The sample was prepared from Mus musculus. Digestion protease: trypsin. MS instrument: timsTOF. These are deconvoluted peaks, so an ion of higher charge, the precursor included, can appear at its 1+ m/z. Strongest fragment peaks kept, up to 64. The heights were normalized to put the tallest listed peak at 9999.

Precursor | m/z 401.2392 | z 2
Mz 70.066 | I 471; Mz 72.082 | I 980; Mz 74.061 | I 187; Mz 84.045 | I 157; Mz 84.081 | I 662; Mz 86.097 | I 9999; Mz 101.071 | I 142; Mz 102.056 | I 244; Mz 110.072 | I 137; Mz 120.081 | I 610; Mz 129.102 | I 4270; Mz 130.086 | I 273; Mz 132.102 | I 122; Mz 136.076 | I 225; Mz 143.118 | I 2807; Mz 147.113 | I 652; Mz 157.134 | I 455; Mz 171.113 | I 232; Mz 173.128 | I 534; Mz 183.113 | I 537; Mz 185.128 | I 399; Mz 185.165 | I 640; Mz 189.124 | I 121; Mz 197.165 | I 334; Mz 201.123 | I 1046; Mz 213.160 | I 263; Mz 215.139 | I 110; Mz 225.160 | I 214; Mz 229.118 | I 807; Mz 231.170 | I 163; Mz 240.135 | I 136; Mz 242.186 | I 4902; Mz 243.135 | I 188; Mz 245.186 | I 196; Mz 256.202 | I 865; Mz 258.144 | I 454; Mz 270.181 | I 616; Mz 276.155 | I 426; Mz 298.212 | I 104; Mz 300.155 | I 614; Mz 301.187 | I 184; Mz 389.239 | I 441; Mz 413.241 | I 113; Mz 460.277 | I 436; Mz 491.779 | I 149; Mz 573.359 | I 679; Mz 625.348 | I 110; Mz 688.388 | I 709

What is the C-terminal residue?
Residue: lysine (K).

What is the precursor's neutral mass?
Mass (neutral) 800.464 Da, computed as (m/z − 1.00728) × 2.

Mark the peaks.
- y_1, 147.113
- y_2, 276.155
- y_3, 389.239
- y_4, 460.277
- y_5, 573.359
- y_6, 688.388
- b_2, 229.118
- b_4, 413.241
- y_1-H2O, 129.102
- y_1-NH3, 130.086
- y_2-H2O, 258.144
- a_2, 201.123
- internal LA-CO, 157.134
- internal LA, 185.128
- internal LE-CO, 215.139
- internal LE, 243.135
- internal LAL, 298.212
- internal DLA, 300.155
- E-H2O immonium, 84.045
- K-NH3 immonium, 84.081
- L/I immonium, 86.097
- E immonium, 102.056

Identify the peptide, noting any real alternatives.
LDLALEK
Certainty: 0.99
Not ruled out: -